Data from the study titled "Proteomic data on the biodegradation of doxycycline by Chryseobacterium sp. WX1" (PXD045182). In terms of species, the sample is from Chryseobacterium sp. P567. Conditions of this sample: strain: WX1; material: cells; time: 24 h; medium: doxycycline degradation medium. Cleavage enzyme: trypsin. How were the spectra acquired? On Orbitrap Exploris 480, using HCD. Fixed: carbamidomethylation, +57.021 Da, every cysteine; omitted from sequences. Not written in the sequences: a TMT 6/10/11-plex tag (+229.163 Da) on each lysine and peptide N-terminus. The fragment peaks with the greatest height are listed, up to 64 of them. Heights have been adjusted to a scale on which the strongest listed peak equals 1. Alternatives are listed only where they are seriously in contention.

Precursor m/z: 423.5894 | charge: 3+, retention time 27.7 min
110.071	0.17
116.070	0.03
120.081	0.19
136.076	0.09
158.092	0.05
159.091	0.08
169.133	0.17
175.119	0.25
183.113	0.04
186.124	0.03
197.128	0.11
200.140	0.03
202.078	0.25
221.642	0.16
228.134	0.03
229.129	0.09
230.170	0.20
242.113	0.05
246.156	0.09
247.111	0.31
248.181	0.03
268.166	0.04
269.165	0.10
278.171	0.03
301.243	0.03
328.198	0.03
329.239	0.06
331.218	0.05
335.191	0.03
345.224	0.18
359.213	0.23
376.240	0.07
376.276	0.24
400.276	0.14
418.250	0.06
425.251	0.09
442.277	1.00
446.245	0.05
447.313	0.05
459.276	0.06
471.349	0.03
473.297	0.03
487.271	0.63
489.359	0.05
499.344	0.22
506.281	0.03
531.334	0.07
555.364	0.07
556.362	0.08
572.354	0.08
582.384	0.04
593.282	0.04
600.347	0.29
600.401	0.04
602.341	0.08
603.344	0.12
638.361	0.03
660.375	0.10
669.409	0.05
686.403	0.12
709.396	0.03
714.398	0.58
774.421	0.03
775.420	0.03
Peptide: EQLNIPVAR (very strong)
Explained intensity: 55%
Bond coverage: 8 of 8
Peak assignments:
y1: 175.119
y2: 246.156
y3: 345.224
y4: 442.277
y4^2+: 221.642
y5: 555.364
y6: 669.409
b1: 359.213
b2: 487.271
b4: 714.398
y1-NH3: 158.092
y2-NH3: 229.129
y3-NH3: 328.198
y4-NH3: 425.251
a1: 331.218
a2: 459.276
a4: 686.403
internal PV-CO: 169.133
internal PV: 197.128
internal LN-CO: 200.140
internal LN: 228.134
internal PVA: 268.166
tag ion: 230.170